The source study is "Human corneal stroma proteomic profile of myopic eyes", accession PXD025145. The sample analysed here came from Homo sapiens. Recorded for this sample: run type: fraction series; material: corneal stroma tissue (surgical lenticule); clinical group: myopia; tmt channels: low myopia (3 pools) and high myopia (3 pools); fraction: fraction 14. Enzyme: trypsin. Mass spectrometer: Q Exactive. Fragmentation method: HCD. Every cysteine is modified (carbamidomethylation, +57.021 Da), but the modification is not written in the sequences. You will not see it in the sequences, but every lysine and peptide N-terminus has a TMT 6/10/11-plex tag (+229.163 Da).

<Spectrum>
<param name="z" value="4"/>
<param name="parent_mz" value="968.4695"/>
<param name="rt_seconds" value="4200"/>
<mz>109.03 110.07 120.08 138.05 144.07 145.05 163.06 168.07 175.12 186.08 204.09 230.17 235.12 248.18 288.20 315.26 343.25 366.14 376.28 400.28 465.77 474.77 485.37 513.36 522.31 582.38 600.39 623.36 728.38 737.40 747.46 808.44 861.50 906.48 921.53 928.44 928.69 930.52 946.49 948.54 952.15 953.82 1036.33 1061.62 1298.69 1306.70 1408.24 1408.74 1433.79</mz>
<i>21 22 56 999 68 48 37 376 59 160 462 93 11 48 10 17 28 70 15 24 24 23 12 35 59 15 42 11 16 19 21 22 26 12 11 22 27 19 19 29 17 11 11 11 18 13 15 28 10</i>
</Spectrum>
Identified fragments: imm(H) = 110.07; imm(F) = 120.08; HexNAc fragment oxonium = 138.05; HexNAc fragment oxonium = 144.07; HexNAc-2H2O oxonium = 168.07; y1 = 175.12; HexNAc-H2O oxonium = 186.08; HexNAc oxonium = 204.09; tag ion = 230.17; int. PH = 235.12; y2 = 288.20; a1 = 315.26; b1 = 343.25; HexHexNAc oxonium = 366.14; b2 = 400.28; a3 = 485.37; b3 = 513.36; y4 = 522.31; b4-H2O = 582.38; b4 = 600.39; y5 = 623.36; y6 = 737.40; b5 = 747.46; y7 = 808.44; b6 = 861.50; y8 = 921.53; b7-H2O = 930.52; b7 = 948.54; b8 = 1061.62; Y0(2+) = 1306.70; Y1(2+) = 1408.24; Y1(2+) 13C = 1408.74; b12 = 1433.79
Leading candidate: LGLSFNSISAVDN[+1257.4494]GSLANTPHLR via the M+1 peak
Probability: 90%
Other contenders: none in contention
Modifications: an N-glycan of composition HexNAc3Hex4 on N13
Molecular formula: C159[13C]4H266N35[15N]O71
Calculated mass: 3868.8415 Da
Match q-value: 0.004
Species: Homo sapiens
Precursor neutral mass: 3869.849 Da (M+1 peak)